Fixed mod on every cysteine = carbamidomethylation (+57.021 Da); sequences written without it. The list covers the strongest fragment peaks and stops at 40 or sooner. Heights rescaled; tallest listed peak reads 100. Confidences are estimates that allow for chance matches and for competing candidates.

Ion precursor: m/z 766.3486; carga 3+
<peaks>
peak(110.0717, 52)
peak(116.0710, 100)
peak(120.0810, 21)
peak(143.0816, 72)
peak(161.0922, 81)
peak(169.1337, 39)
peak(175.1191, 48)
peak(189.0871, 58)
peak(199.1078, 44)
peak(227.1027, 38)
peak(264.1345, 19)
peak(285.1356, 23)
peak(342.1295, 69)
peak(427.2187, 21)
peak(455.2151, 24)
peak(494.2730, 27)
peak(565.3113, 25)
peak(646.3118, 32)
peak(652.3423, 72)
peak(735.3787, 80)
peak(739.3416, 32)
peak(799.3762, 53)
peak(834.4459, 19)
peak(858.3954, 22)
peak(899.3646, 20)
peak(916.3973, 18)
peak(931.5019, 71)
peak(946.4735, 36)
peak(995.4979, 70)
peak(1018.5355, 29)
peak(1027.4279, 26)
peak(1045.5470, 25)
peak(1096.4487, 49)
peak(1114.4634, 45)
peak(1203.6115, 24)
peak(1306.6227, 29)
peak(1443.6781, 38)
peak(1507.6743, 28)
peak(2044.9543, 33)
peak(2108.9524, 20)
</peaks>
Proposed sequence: STPEDIFHCQSPVM[+15.9949]SATFAR
Confidence in the match: probable, 90%
Next best: none
PTMs: oxidation on M14
Precursor error: -0.6 ppm
Matched intensity: 60%
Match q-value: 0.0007
Residues the ladder does not order: S1-T2, P3-F7, H8-S11, P12-V13, T17-A19
Assigned peaks: 110.0717 (H immonium) | 120.0810 (F immonium) | 161.0922 (a2) | 175.1191 (y1) | 189.0871 (b2) | 342.1295 (int PED) | 455.2151 (int PEDI) | 494.2730 (y4) | 565.3113 (y5) | 652.3423 (y6) | 735.3787 (y7-CH4SO) | 739.3416 (int PEDIFH) | 799.3762 (y7) | 834.4459 (y8-CH4SO) | 931.5019 (y9-CH4SO) | 995.4979 (y9) | 1018.5355 (y10-CH4SO) | 1306.6227 (y12-CH4SO) | 1443.6781 (y13-CH4SO) | 1507.6743 (y13) | 2044.9543 (y18-CH4SO) | 2108.9524 (y18)

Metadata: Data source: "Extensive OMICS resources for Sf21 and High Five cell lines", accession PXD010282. The study covers Spodoptera frugiperda and Trichoplusia ni. The proteins were cleaved with trypsin. Peaks come from MaxQuant's processed lists, in which most multiply charged fragments are given as 1+.